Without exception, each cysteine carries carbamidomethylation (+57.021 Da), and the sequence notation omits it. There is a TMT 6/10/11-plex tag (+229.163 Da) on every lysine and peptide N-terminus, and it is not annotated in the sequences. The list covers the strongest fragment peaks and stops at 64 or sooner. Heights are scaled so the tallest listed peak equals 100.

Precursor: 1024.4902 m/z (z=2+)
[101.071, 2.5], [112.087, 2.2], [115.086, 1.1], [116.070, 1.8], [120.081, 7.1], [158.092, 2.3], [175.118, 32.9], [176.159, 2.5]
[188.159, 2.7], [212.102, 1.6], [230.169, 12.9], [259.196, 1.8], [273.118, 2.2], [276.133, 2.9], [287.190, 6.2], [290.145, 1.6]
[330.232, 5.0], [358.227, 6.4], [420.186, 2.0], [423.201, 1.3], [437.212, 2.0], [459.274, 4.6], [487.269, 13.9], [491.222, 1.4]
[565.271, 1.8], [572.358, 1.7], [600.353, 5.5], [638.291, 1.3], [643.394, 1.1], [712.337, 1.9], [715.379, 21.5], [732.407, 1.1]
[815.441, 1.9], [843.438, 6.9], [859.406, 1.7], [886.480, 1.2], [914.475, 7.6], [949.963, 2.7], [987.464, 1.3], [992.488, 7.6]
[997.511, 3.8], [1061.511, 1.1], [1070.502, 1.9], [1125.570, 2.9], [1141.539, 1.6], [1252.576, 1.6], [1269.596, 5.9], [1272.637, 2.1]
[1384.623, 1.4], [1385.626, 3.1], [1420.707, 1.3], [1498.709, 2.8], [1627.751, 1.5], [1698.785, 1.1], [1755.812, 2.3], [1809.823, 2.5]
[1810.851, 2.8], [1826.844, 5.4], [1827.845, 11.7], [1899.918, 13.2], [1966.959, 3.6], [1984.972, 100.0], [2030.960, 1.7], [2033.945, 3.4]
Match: GAELDQAM[Oxidation]QFFQFDR
Confidence: almost certain
Runners-up: none close
Elemental formula: C88[13C]4H135N22[15N]O28S
Calculated mass: 2046.9672 Da
Precursor error: -0.7 ppm
Intensity explained: 51%
Bonds covered: 14 of 14
Source protein: Spectrin beta chain (NEMVEDRAFT_v1g165235, A7S1C0)
Residues: 1459-1473
Protein's organism: Nematostella vectensis
Residues whose order the peaks leave open: none
What each peak is: 101.07 [imm(Q)], 112.09 [imm(R-NH3)], 120.08 [imm(F)], 158.09 [y1-NH3], 175.12 [y1], 230.17 [intact tag], 259.20 [a1], 273.12 [y2-NH3], 287.19 [b1], 290.15 [y2], 330.23 [a2], 358.23 [b2], 420.19 [y3-NH3], 423.20 [int(QFF)], 437.21 [y3], 459.27 [a3], 487.27 [b3], 565.27 [y4], 572.36 [a4], 600.35 [b4], 712.34 [y5], 715.38 [b5], 815.44 [a6], 843.44 [b6], 859.41 [y6], 886.48 [a7], 914.48 [b7], 987.46 [y7], 992.49 [precursor-CH4SO²⁺], 997.51 [b8-CH4SO], 1061.51 [b8], 1070.50 [y8-CH4SO], 1125.57 [b9-CH4SO], 1141.54 [y9-CH4SO], 1269.60 [y10-CH4SO], 1272.64 [b10-CH4SO], 1384.62 [y11-CH4SO]

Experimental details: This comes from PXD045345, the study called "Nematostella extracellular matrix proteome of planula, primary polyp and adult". The sample comes from Nematostella vectensis. Sample conditions: material: decellularized mesoglea (extracellular matrix). Cleaved with trypsin. Spectrometer: Q Exactive.